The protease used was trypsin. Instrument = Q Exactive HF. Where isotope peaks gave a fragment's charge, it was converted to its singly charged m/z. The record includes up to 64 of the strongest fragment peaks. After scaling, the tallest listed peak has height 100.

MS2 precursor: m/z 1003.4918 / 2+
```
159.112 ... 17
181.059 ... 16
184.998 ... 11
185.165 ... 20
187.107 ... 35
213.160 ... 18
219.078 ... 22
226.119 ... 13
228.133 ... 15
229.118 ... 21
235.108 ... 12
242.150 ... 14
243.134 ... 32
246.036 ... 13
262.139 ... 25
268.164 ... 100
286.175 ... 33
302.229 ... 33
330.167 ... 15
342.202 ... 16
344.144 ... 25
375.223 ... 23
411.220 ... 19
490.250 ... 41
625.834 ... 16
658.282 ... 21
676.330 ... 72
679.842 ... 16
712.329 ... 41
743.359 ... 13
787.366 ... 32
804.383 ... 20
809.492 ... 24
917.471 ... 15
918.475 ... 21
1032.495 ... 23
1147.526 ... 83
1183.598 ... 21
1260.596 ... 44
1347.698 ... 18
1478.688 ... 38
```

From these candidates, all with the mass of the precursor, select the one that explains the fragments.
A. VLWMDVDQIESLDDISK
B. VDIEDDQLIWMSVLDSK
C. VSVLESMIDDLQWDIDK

C

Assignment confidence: confident, 99%
Peak identities: {"262.14": "y2", "375.22": "y3", "490.25": "y4", "676.33": "y5", "804.38": "y6", "917.47": "y7", "1032.50": "y8", "1147.53": "y9", "1260.60": "y10", "1478.69": "y12", "187.11": "b2", "286.18": "b3", "787.37": "y6-NH3", "268.16": "b3-H2O", "159.11": "a2", "185.17": "int(VL-CO)", "213.16": "int(VL)", "219.08": "int(SM)", "229.12": "int(ID)", "242.15": "int(LQ)", "243.13": "int(LE)", "330.17": "int(LES)", "342.20": "int(VLE)", "344.14": "int(IDD)"}